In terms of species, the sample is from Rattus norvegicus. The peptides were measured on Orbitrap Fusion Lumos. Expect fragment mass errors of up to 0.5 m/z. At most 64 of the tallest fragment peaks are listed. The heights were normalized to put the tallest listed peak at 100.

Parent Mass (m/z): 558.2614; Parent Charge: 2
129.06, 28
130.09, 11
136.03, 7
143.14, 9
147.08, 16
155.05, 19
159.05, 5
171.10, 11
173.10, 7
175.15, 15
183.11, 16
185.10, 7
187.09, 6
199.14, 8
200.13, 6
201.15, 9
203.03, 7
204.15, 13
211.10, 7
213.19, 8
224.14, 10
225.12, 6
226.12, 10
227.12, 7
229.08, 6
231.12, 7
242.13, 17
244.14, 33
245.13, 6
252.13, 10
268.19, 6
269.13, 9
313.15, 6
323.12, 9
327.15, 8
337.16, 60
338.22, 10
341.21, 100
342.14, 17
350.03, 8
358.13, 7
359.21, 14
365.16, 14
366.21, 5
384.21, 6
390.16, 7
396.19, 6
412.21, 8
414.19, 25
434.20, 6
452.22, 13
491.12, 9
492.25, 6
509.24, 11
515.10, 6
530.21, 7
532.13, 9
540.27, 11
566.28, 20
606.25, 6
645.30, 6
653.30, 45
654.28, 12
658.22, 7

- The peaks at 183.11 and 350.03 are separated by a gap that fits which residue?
  Observed difference: 166.92. Matching residue: serine (S) with phosphorylation. Residue mass: 167.00.

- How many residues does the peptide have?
  11 residues.

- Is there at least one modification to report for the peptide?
  Yes (ammonia loss on the N-terminus and phosphorylation on S3).

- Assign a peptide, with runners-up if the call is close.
  (-17.03)-QAS(+79.97)ISGPAPPK [0.99]

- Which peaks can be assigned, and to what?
  147.08 = y1 +K, 244.14 = y2 +P, 341.21 = y3 +P, 412.21 = y4 +A, 566.28 = y6 +GP, 653.30 = y7 +S, 327.15 = y7^2, 183.11 = b2 +(-17.03)-QA, 350.03 = b3 +S(+79.97), 129.06 = y1-H2O, 226.12 = y2-H2O, 323.12 = y3-H2O, 252.13 = b3-H3PO4, 365.16 = b4-H3PO4, 452.22 = b5-H3PO4, 532.13 = b5-H2O, 606.25 = b7-H3PO4, 155.05 = a2, 509.24 = y5 or b6-H3PO4, 654.28 = y7 M+1